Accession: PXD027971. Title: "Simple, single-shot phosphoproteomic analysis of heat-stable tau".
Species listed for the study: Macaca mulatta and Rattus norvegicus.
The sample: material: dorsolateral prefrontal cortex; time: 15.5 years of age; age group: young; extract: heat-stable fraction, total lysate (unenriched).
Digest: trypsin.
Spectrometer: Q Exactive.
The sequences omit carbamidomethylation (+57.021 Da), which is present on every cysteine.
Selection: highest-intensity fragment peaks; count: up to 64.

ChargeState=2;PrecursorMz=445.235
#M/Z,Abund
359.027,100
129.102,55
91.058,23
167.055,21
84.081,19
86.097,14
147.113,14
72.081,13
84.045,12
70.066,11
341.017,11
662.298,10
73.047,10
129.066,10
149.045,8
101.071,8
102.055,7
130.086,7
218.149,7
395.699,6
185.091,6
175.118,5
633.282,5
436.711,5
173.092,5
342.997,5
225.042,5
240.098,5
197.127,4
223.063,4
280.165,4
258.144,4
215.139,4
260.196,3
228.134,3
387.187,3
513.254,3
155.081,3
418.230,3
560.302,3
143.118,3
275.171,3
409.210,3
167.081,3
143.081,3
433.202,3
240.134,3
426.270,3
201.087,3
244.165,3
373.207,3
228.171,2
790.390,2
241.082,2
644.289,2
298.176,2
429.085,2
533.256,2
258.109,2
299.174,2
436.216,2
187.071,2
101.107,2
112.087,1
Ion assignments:
147.113  y1
275.171  y2
533.256  y4
662.298  y5
790.390  y6
395.699  y6++
228.171  b2
129.102  y1-H2O
130.086  y1-NH3
258.144  y2-NH3
387.187  y3-NH3
644.289  y5-H2O
72.081  imm. V
84.045  imm. E-H2O
84.081  imm. K-NH3
101.071  imm. Q
101.107  imm. K
102.055  imm. E
Top candidate: VKEEEQK
Confidence in the match: 0.90
PTMs: none
Formula: C37H64N10O15
Monoisotopic mass: 888.4553 Da
Cleavages seen: 5 of 6